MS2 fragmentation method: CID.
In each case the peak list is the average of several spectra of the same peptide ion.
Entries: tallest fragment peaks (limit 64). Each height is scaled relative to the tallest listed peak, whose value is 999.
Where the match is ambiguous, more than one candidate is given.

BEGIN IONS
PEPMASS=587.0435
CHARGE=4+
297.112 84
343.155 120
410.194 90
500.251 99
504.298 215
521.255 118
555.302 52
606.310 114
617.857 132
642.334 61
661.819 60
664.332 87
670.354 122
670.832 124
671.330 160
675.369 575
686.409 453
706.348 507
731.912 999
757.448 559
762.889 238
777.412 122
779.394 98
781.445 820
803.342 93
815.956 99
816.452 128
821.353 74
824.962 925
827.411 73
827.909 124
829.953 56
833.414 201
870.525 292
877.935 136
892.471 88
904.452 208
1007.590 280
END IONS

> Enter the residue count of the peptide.
Residues: 21.

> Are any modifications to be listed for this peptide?
None.

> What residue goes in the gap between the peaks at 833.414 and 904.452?
It works out to 71.038, which fits alanine (A) (residue mass 71.037).

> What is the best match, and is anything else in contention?
EANLYTEIAEGIHAYGITSHR [confident, 99%]

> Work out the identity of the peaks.
y13++ 706.35
y14++ 762.89
y8+ 904.45
y7+ 833.41
y12++ isotope 671.33
y16++ 877.94
y12++ 670.83
y15++ isotope 827.91
y6+ 670.35
y9++ 521.26
y11++ 606.31
y4+ 500.25
b7-H2O+ 803.34
b4-H2O+ 410.19
b3-H2O+ 297.11
b7+ 821.35
y15++ 827.41
y12-H2O++ 661.82

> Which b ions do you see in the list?
b7.